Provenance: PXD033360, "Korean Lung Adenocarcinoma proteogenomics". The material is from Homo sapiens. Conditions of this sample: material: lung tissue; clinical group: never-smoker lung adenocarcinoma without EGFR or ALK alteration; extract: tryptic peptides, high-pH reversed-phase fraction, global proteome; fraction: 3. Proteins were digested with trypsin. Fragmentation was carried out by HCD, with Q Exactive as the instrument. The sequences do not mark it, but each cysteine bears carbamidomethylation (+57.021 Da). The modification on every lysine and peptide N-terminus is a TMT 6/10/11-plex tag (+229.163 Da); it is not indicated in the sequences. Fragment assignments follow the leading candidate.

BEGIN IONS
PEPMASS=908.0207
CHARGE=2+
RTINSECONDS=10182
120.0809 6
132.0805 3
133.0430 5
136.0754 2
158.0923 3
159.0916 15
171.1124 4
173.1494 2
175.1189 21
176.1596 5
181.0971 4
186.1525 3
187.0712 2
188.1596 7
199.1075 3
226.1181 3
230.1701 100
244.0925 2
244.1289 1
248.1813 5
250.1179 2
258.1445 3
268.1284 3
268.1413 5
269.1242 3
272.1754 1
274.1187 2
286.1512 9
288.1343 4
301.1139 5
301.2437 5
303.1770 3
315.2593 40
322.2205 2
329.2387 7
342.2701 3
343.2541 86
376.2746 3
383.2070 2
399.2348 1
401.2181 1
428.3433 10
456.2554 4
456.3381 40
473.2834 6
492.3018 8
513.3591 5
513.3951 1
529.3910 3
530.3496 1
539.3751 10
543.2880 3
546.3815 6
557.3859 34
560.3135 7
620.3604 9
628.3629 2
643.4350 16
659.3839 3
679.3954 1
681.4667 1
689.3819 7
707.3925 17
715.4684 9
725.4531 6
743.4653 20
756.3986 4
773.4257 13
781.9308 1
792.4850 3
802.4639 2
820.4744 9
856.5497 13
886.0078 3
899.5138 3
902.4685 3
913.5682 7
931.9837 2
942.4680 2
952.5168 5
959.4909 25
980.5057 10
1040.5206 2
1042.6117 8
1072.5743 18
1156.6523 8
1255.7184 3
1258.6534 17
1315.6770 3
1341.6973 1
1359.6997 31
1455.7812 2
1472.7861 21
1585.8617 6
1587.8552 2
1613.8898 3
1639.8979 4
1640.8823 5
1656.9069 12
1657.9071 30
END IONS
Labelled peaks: y1-NH3+ at 158.0923; W immonium at 159.0916; internal-IG at 171.1124; y1+ at 175.1189; internal-GE at 187.0712; internal-VSG-H2O at 226.1181; whole tag at 230.1701; internal-EN at 244.0925; internal-VSG at 244.1289; internal-SGL at 258.1445; y2-NH3+ at 286.1512; internal-TW at 288.1343; internal-GEN at 301.1139; y2+ at 303.1770; a1+ at 315.2593; b1+ at 343.2541; internal-ITW-H2O at 383.2070; y3-NH3+ at 399.2348; internal-ITW at 401.2181; a2+ at 428.3433; y4-NH3+ at 456.2554; b2+ at 456.3381; y4+ at 473.2834; a3+ at 529.3910; b3-H2O+ at 539.3751; y5-NH3+ at 543.2880; b3+ at 557.3859; y5+ at 560.3135; y6+ at 659.3839; a4+ at 715.4684; b4-H2O+ at 725.4531; b4+ at 743.4653; y7-NH3+ at 756.3986; y7+ at 773.4257; b5+ at 856.5497; parent-NH3++ at 899.5138; y8+ at 902.4685; b6+ at 913.5682; y9-NH3+ at 942.4680; y9+ at 959.4909; b7+ at 1042.6117; y10+ at 1072.5743; b8+ at 1156.6523; b9+ at 1255.7184; y11+ at 1258.6534; y12-H2O+ at 1341.6973; y12+ at 1359.6997; y13+ at 1472.7861
Likeliest peptide: LITWIGENVSGLQR
Certainty: confident, 99%
Chemical formula: C79[13C]4H136N21[15N]O23
Error: +0.8 ppm
Species: Homo sapiens
Observed mass: 1814.027 Da
Stretches of unproven order: G11-L12